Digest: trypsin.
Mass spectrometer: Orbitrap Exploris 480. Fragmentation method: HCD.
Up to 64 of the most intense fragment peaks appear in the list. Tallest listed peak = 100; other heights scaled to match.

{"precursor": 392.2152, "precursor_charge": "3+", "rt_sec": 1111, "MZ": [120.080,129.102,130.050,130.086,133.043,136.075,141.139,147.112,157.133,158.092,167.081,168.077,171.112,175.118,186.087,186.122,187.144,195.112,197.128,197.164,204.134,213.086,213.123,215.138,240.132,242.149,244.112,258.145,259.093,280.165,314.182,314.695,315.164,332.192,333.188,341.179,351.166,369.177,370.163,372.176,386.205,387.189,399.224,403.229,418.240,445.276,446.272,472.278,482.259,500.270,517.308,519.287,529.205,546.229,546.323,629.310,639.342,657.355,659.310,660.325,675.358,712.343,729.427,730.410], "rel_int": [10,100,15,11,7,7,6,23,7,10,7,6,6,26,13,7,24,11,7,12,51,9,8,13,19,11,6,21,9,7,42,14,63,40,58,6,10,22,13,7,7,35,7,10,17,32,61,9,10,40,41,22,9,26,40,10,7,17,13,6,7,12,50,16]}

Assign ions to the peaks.
* 147.112 = y1
* 204.134 = y2
* 332.192 = y3
* 445.276 = y4
* 546.323 = y5
* 675.358 = y6
* 258.145 = b2
* 387.189 = b3
* 500.270 = b4
* 629.310 = b5
* 315.164 = b5++
* 129.102 = y1-H2O
* 130.086 = y1-NH3
* 186.122 = y2-H2O
* 314.182 = y3-H2O
* 657.355 = y6-H2O
* 240.132 = b2-H2O
* 369.177 = b3-H2O
* 370.163 = b3-NH3
* 482.259 = b4-H2O
* 712.343 = b6-H2O
* 472.278 = a4
* 372.176 = internal EEL

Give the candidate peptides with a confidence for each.
1) KEELETLQGK (0.99)